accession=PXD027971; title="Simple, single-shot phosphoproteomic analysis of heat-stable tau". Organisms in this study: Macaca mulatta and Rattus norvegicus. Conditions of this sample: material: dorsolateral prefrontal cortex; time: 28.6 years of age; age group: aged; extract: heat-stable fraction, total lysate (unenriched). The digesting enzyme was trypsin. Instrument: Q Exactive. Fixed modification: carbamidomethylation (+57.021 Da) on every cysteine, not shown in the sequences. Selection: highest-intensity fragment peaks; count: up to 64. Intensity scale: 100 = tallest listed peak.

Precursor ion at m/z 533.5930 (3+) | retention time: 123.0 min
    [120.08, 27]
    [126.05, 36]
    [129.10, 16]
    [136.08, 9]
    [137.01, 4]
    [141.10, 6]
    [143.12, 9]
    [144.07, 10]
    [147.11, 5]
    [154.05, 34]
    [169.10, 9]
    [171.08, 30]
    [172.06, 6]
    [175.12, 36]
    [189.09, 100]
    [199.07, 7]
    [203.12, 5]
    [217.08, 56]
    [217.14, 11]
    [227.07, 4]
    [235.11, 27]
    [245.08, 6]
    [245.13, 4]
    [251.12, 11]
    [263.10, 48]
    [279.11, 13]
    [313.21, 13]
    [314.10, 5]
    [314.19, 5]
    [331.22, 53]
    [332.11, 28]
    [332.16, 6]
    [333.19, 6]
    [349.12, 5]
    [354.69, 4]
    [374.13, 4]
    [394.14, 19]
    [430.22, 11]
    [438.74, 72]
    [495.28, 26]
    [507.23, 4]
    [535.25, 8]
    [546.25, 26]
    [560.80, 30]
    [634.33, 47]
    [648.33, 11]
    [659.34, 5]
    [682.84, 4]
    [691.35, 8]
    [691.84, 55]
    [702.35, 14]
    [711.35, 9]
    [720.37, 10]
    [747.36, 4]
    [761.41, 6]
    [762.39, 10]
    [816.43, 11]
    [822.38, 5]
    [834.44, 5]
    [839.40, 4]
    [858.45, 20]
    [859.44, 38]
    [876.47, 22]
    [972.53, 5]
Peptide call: SEDFMLPAYVDRR
Confidence: 0.99
Formula: C70H107N19O22S | Calculated monoisotopic mass: 1597.7559 Da | Error: +0.8 ppm | Explained intensity: 79% | Bonds covered: 8 of 12 | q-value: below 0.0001 | Protein match: Cytochrome c oxidase subunit 4 (COX4I1, F7HCZ5) | Location: 30-42 | Precursor neutral mass: 1597.757 Da | Order not shown by the fragments: S1-E2, P7-A8, Y9-D11
Fragment annotation: 189.09 (a2); 438.74 (y7^2); 217.08 (b2); 691.84 (y11^2); 331.22 (y2); 263.10 (int DF); 634.33 (y10^2); 859.44 (y7-NH3); 175.12 (y1); 560.80 (y9^2); 332.11 (b3); 235.11 (int AY); 120.08 (imm F); 495.28 (y8^2); 546.25 (int PAYVD); 876.47 (y7); 858.45 (y7-H2O); 394.14 (int DFM); 702.35 (int PAYVDR); 279.11 (int FM); 313.21 (y2-H2O); 430.22 (y7-NH3^2); 217.14 (int ML-CO); 251.12 (int FM-CO); 762.39 (y6-NH3); 136.08 (imm Y); 169.10 (int PA); 691.35 (y5-NH3); 199.07 (b2-H2O); 761.41 (y6-H2O); 332.16 (int PAY); 245.08 (int ED); 141.10 (int PA-CO); 972.53 (y8-NH3); 314.10 (b3-H2O); 314.19 (y2-NH3); 227.07 (int ED-H2O); 682.84 (y11-H2O^2); 245.13 (int ML); 747.36 (y12-H2O^2); 354.69 (y5^2); 507.23 (int DFML)